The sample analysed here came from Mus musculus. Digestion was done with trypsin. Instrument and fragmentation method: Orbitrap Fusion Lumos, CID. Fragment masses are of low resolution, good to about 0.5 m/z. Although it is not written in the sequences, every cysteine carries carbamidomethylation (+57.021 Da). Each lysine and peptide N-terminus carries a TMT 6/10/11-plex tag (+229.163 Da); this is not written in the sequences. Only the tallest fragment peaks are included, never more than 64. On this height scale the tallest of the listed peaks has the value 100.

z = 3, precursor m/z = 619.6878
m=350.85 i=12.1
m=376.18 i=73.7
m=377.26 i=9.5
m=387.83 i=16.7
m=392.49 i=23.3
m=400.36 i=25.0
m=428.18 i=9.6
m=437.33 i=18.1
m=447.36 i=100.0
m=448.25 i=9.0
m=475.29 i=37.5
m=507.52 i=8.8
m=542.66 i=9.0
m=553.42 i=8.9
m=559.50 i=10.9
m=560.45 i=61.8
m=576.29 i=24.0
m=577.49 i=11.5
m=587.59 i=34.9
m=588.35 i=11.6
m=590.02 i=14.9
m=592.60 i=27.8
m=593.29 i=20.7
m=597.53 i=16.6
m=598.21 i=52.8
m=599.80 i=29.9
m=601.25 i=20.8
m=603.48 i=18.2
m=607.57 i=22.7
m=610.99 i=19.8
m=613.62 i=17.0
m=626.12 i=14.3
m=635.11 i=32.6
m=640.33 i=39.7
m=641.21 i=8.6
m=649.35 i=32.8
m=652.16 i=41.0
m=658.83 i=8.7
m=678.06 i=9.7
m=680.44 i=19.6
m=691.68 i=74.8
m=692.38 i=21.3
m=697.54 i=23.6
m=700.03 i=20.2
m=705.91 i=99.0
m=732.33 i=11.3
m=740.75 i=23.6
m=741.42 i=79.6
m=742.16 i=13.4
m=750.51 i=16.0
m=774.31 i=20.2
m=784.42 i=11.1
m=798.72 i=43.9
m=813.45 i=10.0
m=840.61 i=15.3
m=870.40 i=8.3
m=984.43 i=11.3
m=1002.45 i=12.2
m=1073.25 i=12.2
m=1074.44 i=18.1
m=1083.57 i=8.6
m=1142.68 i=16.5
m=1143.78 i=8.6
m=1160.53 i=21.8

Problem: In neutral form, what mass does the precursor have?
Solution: Evaluating 3 × (m/z − 1.00728) gives 1856.042 Da.

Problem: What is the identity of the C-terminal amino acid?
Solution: Lysine, written K.

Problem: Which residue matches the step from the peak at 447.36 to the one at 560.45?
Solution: Spacing 113.09 -> leucine or isoleucine (L/I), residue mass 113.08.

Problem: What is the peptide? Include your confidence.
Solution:
  SGTDIAVEASHLAK	secure, 99%

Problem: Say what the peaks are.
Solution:
- y1, 376.18
- y1 M+1, 377.26
- b7^2, 437.33
- y2, 447.36
- y2 M+1, 448.25
- b3, 475.29
- y8^2, 542.66
- y3, 560.45
- b11-H2O^2, 640.33
- b11^2, 649.35
- y4-NH3, 680.44
- y11^2, 691.68
- y4, 697.54
- b12^2, 705.91
- b13^2, 741.42
- y5, 784.42
- y8, 1083.57
- b10, 1160.53

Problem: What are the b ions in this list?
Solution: b3, b7, b10, b11, b12 and b13.

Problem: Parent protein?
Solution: Flavin-containing monooxygenase 1 (Fmo1, P50285), residues 195 to 208.

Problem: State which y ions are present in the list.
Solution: y1, y2, y3, y4, y5, y8 and y11.